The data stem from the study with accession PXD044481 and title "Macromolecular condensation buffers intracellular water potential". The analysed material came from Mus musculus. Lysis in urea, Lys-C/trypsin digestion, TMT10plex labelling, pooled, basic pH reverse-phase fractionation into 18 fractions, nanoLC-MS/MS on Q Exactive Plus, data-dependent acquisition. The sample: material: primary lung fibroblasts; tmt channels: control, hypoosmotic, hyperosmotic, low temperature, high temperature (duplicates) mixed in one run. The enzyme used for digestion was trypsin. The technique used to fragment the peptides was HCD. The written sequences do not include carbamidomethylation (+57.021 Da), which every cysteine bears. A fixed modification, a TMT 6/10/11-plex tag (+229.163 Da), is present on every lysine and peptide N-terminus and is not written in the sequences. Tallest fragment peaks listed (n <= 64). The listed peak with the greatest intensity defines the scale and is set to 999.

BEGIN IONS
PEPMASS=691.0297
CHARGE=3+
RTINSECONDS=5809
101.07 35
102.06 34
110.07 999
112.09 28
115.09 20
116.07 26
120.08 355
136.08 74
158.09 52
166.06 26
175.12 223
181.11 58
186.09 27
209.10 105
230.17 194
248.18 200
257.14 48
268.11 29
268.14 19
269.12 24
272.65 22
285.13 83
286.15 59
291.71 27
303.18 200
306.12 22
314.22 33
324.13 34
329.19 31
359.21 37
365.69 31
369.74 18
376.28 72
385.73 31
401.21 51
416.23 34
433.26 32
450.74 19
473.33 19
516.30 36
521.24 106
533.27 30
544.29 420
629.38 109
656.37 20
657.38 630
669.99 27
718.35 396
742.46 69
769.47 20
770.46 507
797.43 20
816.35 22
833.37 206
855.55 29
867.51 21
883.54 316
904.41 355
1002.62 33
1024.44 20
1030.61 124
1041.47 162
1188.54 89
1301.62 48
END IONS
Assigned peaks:
175.12  y1
303.18  y2
533.27  y4
718.35  y6
833.37  y7
904.41  y8
1041.47  y9
521.24  y9^2+
1188.54  y10
1301.62  y11
359.21  b1
416.23  b2
544.29  b3
657.38  b4
770.46  b5
883.54  b6
1030.61  b7
158.09  y1-17
286.15  y2-17
816.35  y7-17
1024.44  y9-17
516.30  a3
629.38  a4
742.46  a5
855.55  a6
1002.62  a7
181.11  internal HA-28
186.09  internal GQ
209.10  internal HA
257.14  internal FH-28
285.13  internal FH
324.13  internal HAD
101.07  Q immonium
102.06  E immonium
110.07  H immonium
112.09  R-17 immonium
120.08  F immonium
230.17  tag ion
ID: EGQLILFHADGQTEQR (secure, 99%)
Mods: only the fixed ones
Monoisotopic mass: 2070.0697 Da
Precursor mass error: -1.2 ppm
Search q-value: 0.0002
Precursor neutral mass: 2070.067 Da
Order not fixed by the main ion series: G11-Q12, T13-E14